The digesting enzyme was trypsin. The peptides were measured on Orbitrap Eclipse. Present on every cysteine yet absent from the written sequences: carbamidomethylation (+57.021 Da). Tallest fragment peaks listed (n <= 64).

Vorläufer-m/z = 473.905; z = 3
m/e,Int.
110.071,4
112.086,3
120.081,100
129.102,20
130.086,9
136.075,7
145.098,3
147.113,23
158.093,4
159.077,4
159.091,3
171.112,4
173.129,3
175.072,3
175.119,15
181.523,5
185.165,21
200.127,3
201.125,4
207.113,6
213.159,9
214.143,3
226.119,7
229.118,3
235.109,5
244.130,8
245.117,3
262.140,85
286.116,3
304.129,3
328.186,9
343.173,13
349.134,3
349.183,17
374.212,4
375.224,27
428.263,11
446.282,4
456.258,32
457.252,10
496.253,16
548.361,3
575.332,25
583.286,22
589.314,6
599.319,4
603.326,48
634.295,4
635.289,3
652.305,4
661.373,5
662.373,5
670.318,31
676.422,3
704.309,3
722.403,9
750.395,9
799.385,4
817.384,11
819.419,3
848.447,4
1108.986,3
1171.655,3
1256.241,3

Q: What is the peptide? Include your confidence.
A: RGELFFSSFSSR (high, 99%)

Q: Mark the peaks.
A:
112.086,immonium R-NH3
120.081,immonium F
158.093,y1-NH3
175.072,int. SS
175.119,y1
207.113,int. FS-CO
235.109,int. FS
343.173,b3
349.183,y3
428.263,a4
456.258,b4
496.253,y4
575.332,a5
583.286,y5
603.326,b5
652.305,y6-H2O
670.318,y6
722.403,a6
750.395,b6
817.384,y7
819.419,b7-H2O

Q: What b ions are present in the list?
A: b3, b4, b5 and b6.

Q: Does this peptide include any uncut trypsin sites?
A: After R1; 1 in total.

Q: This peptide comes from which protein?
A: NUP210 Ig-like domain-containing protein (TGME49_297745, S8GJZ6), residues 3206 to 3217.